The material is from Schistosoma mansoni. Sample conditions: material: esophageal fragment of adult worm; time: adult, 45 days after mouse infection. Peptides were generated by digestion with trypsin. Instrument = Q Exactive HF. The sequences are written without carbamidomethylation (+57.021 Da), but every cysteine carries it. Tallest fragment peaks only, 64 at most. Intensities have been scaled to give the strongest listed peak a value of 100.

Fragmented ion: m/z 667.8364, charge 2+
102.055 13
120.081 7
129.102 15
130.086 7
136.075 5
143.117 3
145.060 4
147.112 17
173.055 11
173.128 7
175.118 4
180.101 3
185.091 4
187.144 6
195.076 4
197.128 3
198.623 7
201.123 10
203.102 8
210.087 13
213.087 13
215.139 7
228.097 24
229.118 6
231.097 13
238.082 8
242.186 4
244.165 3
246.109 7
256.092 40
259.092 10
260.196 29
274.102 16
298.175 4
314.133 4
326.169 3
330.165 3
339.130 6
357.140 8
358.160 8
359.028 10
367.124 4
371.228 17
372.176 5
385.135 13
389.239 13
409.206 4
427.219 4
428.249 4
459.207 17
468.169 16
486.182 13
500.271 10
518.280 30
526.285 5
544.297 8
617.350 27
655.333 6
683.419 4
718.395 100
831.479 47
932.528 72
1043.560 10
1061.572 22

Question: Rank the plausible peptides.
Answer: DGTETITVEELK
Probability correct: 99%

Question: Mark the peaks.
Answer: 102.055 is imm E, 129.102 is y1-18, 130.086 is y1-17, 145.060 is a2, 147.112 is y1, 173.055 is b2, 173.128 is int TV-28, 187.144 is int TI-28, 197.128 is int TI-18, 201.123 is int TV, 203.102 is int TE-28, 213.087 is int TE-18, 215.139 is int TI, 229.118 is int VE, 231.097 is int TE, 242.186 is y2-18, 246.109 is a3, 256.092 is b3-18, 259.092 is int EE, 260.196 is y2, 274.102 is b3, 330.165 is int TVE, 358.160 is int VEE, 371.228 is y3-18, 372.176 is int EEL, 385.135 is b4-18, 389.239 is y3, 459.207 is int TVEE, 486.182 is b5-18, 500.271 is y4-18, 518.280 is y4, 617.350 is y5, 718.395 is y6, 831.479 is y7, 932.528 is y8, 1043.560 is y9-18, 1061.572 is y9

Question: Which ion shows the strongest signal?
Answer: The peak at m/z 718.395 is the ion y6, which here means the last 6 residues (TVEELK), charge 1+.